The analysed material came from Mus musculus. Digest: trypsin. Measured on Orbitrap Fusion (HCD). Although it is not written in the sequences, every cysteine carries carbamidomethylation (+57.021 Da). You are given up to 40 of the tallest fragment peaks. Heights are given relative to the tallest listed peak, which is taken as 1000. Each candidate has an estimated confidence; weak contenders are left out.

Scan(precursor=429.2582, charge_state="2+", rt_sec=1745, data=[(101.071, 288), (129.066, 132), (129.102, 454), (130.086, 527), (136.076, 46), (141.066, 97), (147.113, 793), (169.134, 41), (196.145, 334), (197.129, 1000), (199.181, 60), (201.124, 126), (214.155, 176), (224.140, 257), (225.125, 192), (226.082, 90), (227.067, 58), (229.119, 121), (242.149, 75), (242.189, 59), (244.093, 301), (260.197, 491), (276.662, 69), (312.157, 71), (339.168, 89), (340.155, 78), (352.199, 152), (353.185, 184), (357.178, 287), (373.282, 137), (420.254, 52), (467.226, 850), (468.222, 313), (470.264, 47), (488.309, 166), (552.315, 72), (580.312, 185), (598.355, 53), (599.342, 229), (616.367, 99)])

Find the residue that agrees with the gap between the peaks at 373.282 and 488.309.
Measured gap 115.027 versus residue mass 115.027: a match to aspartate (D).

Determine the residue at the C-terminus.
Lysine [K].

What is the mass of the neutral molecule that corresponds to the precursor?
The calculation (m/z − 1.00728) × 2 returns 856.502 Da.

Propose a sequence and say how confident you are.
QLQDILK
Confidence: very high, 99%
Other candidates: nothing close

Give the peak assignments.
a1 101.071, y1-H2O 129.102, y1-NH3 130.086, y1 147.113, internal-DI-CO 201.124, a2 214.155, b2-H2O 224.140, b2-NH3 225.125, internal-DI 229.119, b2 242.149, y2-H2O 242.189, internal-QD 244.093, y2 260.197, b3-H2O 352.199, b3-NH3 353.185, internal-LQD 357.178, y3 373.282, prec-H2O^2+ 420.254, b4-H2O 467.226, internal-LQDI 470.264, y4 488.309, b5-H2O 580.312, y5-H2O 598.355, y5-NH3 599.342, y5 616.367